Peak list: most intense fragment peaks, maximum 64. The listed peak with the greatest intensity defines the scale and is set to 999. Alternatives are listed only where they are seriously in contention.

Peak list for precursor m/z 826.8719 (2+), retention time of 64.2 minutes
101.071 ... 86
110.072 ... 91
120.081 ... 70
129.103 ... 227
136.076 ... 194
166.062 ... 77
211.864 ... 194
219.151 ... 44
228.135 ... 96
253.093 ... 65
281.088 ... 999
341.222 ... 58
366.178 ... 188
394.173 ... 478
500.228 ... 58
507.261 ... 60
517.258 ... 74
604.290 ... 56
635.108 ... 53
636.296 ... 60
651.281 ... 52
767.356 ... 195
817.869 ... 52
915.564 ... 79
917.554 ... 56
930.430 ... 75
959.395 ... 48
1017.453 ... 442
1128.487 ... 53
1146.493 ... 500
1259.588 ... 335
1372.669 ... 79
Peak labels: 281.088 [b2] | 1146.493 [y9] | 394.173 [b3] | 1017.453 [y8] | 1259.588 [y10] | 767.356 [y6] | 136.076 [immonium Y] | 366.178 [a3] | 110.072 [immonium H] | 1372.669 [y11] | 166.062 [b1] | 930.430 [y7] | 517.258 [y4] | 253.093 [a2] | 507.261 [b4] | 636.296 [b5] | 500.228 [y4-NH3] | 604.290 [y5] | 1128.487 [y9-H2O] | 817.869 [p-H2O²⁺]
Likeliest peptide: (fo)-HDIIESYYSPNMR
Confidence: fairly high, 90%
Mods: formylation on the N-terminus | Molecular formula: C72H105N19O24S | Bond coverage: 9 of 12 | Species: Clostridioides difficile | Neutral mass: 1651.729 Da | Residues whose order the peaks leave open: P10-R13

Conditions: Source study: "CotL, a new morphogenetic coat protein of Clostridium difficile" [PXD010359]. Sample organism: Clostridioides difficile 630. Conditions of this sample: strain: 630; material: spores; extract: total spore proteins, urea 8 M. The enzyme used for digestion was trypsin. Mass spectrometer: Q Exactive HF. Fragmentation method: HCD.